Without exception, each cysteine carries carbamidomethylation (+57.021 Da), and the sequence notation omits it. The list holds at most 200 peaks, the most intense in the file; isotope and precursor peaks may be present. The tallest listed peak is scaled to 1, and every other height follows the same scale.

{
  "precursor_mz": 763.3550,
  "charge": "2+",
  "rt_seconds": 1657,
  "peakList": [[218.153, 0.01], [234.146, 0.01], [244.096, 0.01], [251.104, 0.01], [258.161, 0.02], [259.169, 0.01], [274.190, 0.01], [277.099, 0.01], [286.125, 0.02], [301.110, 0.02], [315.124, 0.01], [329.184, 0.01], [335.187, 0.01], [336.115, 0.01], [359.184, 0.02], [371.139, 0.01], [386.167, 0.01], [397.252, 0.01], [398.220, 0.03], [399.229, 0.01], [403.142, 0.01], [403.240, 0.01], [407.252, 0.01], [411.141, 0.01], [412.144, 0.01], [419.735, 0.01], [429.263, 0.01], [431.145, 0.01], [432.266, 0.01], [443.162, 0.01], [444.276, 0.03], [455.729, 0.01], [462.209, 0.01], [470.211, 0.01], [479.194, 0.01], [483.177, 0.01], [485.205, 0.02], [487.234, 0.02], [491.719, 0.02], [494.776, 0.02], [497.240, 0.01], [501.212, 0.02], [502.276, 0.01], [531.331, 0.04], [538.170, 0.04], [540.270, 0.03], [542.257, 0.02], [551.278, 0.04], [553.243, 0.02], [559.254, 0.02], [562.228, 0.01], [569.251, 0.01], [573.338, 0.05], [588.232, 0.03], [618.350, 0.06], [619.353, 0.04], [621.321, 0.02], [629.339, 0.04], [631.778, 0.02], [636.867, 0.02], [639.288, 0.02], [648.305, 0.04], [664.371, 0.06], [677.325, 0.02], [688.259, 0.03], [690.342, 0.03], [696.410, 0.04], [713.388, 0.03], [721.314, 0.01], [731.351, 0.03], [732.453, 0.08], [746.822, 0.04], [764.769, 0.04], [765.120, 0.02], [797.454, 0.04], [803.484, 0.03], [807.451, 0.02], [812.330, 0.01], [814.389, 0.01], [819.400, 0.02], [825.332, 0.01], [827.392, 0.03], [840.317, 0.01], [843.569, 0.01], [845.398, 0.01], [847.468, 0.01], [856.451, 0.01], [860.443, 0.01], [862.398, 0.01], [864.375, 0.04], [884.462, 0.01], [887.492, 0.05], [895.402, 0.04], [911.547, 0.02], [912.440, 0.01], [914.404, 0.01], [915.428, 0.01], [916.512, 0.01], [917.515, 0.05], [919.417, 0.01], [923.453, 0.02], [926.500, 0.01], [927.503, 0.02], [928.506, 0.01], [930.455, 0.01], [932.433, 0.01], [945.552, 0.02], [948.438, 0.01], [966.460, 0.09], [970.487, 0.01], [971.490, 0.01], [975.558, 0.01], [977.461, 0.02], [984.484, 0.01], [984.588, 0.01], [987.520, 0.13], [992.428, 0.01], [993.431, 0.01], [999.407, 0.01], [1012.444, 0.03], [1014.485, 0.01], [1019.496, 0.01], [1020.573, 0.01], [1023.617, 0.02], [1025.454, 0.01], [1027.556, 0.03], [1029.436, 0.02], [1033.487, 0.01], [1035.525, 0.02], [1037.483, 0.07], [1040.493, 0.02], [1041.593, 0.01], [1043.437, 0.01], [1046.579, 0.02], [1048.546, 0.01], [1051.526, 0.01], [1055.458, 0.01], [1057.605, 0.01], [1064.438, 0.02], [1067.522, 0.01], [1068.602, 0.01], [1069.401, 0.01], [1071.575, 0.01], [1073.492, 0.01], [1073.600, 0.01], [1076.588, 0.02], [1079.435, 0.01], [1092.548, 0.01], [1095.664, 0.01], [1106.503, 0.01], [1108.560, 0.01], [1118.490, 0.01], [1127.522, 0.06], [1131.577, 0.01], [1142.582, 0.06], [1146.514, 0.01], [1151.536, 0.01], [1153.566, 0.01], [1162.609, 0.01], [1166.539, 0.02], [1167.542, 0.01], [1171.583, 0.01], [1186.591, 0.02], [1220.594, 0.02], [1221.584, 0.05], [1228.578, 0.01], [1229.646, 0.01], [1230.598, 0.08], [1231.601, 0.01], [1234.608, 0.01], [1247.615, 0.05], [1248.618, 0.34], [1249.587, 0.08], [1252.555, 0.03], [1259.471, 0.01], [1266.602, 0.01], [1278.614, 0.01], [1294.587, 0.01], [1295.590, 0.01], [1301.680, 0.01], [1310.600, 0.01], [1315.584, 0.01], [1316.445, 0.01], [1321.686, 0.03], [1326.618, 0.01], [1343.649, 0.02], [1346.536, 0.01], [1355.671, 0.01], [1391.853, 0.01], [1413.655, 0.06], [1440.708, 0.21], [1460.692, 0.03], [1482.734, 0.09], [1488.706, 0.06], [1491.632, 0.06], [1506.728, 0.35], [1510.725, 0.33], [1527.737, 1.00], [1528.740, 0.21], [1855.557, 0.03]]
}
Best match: DYGDSTNSLEAVVR (probable, 90%)
Mods: none | Formula: C63H100N18O26 | Precursor error: -6.7 ppm | Bond coverage: 7 of 13 | Measured neutral mass: 1524.695 Da | Stretches of unproven order: D1-Y2, D4-S5, N7-S8, E10-V12, V13-R14
What each peak is: 251.104 -> a2, 274.190 -> y2, 336.115 -> b3, 494.776 -> y9^2, 538.170 -> b5, 573.338 -> y5, 840.317 -> b8, 887.492 -> y8, 1064.438 -> b10-H2O, 1230.598 -> y12-NH3, 1231.601 -> y12-NH3 M+1, 1247.615 -> y12, 1252.555 -> b12

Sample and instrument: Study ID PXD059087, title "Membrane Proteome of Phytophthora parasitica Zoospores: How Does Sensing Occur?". The sample derives from Phytophthora nicotianae. Sample details: material: zoospore flagella membrane fraction; time: zoospore stage; medium: V8 liquid medium, then 2% water agar for 7 days, zoospores released in water; extract: membrane-enriched (Mem-PER), SDS-PAGE gel band in-gel tryptic digest. Peptides were produced with trypsin as the protease. Data were collected on timsTOF Pro.